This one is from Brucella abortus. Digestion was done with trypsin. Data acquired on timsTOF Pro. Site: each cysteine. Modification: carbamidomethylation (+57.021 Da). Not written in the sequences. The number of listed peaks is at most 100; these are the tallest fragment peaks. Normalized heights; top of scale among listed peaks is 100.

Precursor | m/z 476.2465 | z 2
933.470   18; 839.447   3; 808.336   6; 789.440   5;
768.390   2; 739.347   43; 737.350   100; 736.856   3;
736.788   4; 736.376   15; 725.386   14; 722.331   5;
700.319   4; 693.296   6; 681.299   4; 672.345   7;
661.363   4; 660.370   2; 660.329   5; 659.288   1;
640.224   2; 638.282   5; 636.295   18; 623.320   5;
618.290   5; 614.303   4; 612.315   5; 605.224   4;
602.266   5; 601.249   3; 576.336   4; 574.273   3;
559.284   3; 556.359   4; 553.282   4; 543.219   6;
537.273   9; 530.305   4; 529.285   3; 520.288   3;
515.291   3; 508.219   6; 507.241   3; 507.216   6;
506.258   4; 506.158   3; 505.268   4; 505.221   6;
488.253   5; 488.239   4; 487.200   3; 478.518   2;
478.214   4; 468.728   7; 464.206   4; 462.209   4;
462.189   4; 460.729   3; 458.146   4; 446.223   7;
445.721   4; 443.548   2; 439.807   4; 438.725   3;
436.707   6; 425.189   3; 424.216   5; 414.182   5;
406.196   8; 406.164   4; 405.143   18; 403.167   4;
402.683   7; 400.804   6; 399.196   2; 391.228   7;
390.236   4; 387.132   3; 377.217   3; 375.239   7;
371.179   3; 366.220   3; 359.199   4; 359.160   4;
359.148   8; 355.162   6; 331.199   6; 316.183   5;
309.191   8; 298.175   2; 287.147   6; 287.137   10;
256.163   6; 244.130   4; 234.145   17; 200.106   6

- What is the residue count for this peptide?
  It has 9 residues.

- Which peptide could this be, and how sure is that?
  TLTMN[Deamidated]GVSK, firm, 98%

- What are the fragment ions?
  234.145 [y2], 390.236 [y4], 505.268 [y5], 636.295 [y6], 737.350 [y7], 316.183 [b3], 488.239 [y5-NH3], 244.130 [y5-H2O(2+)], 618.290 [y6-H2O], 298.175 [b3-H2O], 403.167 [internal MN[Deamidated]GV], 405.143 [internal TMN[Deamidated]G]

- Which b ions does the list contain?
  b3.